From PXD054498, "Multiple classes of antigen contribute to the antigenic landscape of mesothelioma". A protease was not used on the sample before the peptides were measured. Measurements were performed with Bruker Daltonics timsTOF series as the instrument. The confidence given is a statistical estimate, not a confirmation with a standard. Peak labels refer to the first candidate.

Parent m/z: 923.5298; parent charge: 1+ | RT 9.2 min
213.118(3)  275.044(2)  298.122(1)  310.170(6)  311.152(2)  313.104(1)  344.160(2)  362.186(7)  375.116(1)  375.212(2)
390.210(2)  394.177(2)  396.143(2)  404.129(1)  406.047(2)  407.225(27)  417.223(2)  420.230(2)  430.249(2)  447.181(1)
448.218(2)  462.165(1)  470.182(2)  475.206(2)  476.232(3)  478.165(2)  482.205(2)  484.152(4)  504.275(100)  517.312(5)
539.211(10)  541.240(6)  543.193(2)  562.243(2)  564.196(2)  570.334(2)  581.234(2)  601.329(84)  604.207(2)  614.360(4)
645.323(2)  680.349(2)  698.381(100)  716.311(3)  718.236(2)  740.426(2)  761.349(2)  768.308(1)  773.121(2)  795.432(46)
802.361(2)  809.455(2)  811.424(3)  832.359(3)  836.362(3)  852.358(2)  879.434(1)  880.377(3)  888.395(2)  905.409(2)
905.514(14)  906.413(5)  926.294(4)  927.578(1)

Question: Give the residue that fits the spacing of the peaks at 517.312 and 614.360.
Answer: The interval measures 97.048 and matches proline (P), residue mass 97.053.

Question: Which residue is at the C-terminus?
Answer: P (proline).

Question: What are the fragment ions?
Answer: 310.17: y3, 407.23: y4, 504.28: y5, 517.31: b5, 601.33: y6, 614.36: b6, 698.38: y7, 795.43: y8, 905.51: precursor-H2O

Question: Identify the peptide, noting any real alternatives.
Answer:
* KPPPPPPPP | 0.98